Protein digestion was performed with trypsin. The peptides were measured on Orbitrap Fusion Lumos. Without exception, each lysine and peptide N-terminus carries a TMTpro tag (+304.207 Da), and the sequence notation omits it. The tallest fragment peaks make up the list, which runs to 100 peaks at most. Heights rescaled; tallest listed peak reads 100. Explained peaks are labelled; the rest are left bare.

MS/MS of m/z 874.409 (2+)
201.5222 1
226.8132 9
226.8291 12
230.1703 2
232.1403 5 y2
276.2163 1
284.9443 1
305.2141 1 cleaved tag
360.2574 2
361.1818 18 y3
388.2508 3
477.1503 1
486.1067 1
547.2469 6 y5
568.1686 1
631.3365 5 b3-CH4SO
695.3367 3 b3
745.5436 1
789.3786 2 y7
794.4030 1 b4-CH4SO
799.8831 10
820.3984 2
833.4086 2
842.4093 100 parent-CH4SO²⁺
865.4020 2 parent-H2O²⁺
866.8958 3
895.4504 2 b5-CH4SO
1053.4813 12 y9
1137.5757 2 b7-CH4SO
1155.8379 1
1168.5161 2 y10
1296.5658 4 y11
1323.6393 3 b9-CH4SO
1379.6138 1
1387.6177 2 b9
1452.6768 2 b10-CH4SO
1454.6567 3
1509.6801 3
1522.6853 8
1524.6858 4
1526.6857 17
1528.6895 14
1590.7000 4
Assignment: M(+15.99)QDYTLEGEEGR, moderate; else M(+15.99)QDYTLEADEGR, very weak
Another sequence also explains some of the peaks.
Neutral mass: 1746.803 Da